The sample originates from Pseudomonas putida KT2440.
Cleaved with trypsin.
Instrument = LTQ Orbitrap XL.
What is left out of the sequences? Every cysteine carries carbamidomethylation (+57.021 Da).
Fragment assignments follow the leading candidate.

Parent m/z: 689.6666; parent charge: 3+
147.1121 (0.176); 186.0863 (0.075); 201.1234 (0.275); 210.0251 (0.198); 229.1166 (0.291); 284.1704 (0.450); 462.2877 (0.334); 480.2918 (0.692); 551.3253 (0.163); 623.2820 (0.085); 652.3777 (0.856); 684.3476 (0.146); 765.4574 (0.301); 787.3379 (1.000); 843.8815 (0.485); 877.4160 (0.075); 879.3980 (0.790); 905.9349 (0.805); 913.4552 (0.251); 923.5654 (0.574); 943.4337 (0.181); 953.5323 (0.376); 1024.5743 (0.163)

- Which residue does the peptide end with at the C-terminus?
  Lysine, K.

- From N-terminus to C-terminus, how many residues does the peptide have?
  Residue count: 20.

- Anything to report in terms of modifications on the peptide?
  Modifications to report: none.

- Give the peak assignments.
  147.1121,y1
284.1704,y2
480.2918,y4
551.3253,y5
652.3777,y6
765.4574,y7
953.5323,y9
1024.5743,y10
877.4160,y16²⁺
905.9349,y17²⁺
186.0863,int. GQ
201.1234,int. LD-CO
229.1166,int. LD

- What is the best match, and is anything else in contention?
  AGQGCLDGHFAGMITAPVHK - very high

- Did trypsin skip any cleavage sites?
  It has none.

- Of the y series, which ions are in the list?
  y1, y2, y4, y5, y6, y7, y9, y10, y16 and y17.

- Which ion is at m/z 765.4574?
  It is y7 at m/z 765.4574: the last 7 residues (ITAPVHK), charge 1+.